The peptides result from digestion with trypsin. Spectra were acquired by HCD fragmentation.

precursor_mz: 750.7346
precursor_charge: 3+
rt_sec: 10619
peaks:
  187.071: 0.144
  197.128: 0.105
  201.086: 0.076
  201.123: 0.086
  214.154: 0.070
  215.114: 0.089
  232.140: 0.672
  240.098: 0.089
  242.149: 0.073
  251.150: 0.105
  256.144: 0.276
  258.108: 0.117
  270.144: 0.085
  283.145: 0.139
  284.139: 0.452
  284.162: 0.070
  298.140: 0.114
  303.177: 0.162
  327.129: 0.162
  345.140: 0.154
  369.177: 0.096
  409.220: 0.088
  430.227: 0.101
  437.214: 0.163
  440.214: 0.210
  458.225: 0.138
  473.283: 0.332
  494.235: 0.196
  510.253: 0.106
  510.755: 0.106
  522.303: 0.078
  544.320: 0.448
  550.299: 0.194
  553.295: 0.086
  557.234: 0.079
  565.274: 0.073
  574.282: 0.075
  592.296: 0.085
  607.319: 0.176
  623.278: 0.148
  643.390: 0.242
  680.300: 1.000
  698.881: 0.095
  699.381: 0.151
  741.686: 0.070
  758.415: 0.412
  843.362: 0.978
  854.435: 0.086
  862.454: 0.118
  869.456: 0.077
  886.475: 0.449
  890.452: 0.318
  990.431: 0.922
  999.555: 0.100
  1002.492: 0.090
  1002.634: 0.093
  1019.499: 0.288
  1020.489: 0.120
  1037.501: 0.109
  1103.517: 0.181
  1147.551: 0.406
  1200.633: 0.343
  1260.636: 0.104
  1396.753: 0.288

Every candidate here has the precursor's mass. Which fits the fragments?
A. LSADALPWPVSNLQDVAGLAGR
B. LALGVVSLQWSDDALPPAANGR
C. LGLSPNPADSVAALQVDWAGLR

LSADALPWPVSNLQDVAGLAGR, listed as A. Matched b and y ion counts: 14 for A, 2 for B and 0 for C.

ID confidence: near certain
Assigned peaks: b2 (201.123); y2-NH3 (215.114); y2 (232.140); internal AGL (242.149); internal ADA (258.108); internal PVS (284.162); y3 (303.177); internal SADA (345.140); b4-H2O (369.177); a5 (430.227); b5-H2O (440.214); b5 (458.225); y5 (473.283); y6 (544.320); b6-H2O (553.295); y7 (643.390); y14²⁺ (698.881); y14²⁺ 13C (699.381); y8 (758.415); b8 (854.435); y9 (886.475); y10 (999.555); y12 (1200.633); y14 (1396.753)
Further peaks fit a co-eluting peptide: GELHLGPWEQIFYGEFDGR, 3+, precursor 750.69. Ions: b2 (187.071); b4 (437.214); y4 (494.235); b5 (550.299); b6 (607.319); y5 (623.278); y6 (680.300); y7 (843.362); b8 (890.452); y8 (990.431); b9 (1019.499); y9 (1103.517); b10 (1147.551); b11 (1260.636)